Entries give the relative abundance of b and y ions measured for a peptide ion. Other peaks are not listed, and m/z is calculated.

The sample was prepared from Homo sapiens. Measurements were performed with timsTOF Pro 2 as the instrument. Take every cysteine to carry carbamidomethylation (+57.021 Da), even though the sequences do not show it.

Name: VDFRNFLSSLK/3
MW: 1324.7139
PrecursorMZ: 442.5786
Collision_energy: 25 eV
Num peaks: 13
260.20 428 y2
347.23 107 y3
434.26 238 y4
482.78 208 y8 2+
518.27 287 b4
547.34 330 y5
556.32 367 y9 2+
613.83 999 y10 2+
632.32 220 b5
779.38 535 b6
808.46 244 y7
892.47 281 b7
1066.53 205 b9

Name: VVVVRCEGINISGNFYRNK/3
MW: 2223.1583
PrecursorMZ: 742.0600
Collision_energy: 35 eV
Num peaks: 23
298.21 558 b3
417.26 705 y3
450.24 221 b8 2+
493.25 999 y8 2+
549.79 858 y9 2+
563.81 552 b10 2+
580.32 521 y4
606.81 723 y10 2+
620.35 582 b11 2+
663.86 582 b12 2+
727.39 919 y5
836.40 466 y14 2+
841.43 545 y6
898.45 521 y7
899.48 447 b8
914.45 496 y15 2+
982.51 864 b17 2+
985.48 779 y8
1012.56 355 b9
1013.52 711 y17 2+
1039.53 447 b18 2+
1126.60 257 b10
1212.61 588 y10

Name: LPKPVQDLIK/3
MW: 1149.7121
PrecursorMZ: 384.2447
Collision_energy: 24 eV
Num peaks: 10
373.28 383 y3
406.75 433 y7 2+
470.79 849 y8 2+
488.31 599 y4
519.32 932 y9 2+
616.37 416 y5
715.43 841 y6
778.45 799 b7
812.49 999 y7
940.58 533 y8

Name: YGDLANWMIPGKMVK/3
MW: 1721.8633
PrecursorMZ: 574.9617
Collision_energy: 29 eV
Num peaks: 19
330.20 345 y6 2+
336.12 133 b3
377.22 314 y3
449.20 487 b4
452.26 509 y8 2+
505.32 240 y4
562.34 126 y5
634.28 234 b6
637.84 410 y11 2+
659.39 999 y6
694.38 327 y12 2+
751.90 367 y13 2+
772.47 530 y7
780.41 256 y14 2+
820.36 518 b7
903.52 355 y8
951.40 302 b8
1089.59 62 y9
1203.64 197 y10